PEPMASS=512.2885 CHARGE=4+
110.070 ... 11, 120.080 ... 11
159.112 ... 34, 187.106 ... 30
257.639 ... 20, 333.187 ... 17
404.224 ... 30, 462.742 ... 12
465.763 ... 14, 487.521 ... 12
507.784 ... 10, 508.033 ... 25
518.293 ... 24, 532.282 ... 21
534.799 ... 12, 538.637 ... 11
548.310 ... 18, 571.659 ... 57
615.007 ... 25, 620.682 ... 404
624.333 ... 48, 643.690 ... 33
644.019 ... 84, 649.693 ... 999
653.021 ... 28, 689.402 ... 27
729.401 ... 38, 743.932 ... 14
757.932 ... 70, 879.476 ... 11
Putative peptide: VSFVRPLPDRPLHQAGTR
Confidence in the match: 99%
Close rivals: none
Error: -1.7 ppm
Matched intensity: 90%
Cleavages seen: 12 of 17
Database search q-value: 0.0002
Protein: Uncharacterized protein (FGENESH: predicted gene_1.381, A0A0K3C7R3)
Protein positions: 211-228
Species: Rhodotorula toruloides
Neutral mass: 2045.125 Da
Stretches of unproven order: P6-L7, P8-D9, P11-L12, G16-R18
Fragment ions: {"110.07": "immonium H", "120.08": "immonium F", "159.11": "a2", "187.11": "b2", "257.64": "y5-H2O^2+", "333.19": "y3", "404.22": "y4", "465.76": "y16^4+", "487.52": "y17^4+", "507.78": "precursor-H2O^4+", "508.03": "precursor-NH3^4+", "518.29": "y9^2+", "532.28": "y5", "538.64": "y14^3+", "548.31": "b14^3+", "571.66": "y15^3+", "620.68": "y16^3+", "624.33": "y11^2+", "649.69": "y17^3+", "689.40": "b12^2+", "729.40": "y13^2+", "757.93": "b13^2+", "879.48": "y8"}

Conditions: Organisms in this study: Yarrowia lipolytica and Rhodotorula toruloides. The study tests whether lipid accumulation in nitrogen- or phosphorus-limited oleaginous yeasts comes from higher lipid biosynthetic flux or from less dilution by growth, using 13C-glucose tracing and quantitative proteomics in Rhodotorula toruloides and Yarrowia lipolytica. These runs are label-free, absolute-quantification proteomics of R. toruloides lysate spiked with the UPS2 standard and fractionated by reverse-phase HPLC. Recorded for this sample: strain: IFO0880; material: cells; method: label-free data-dependent acquisition, Orbitrap Fusion Lumos. Digest: trypsin. Method used for fragmentation: HCD.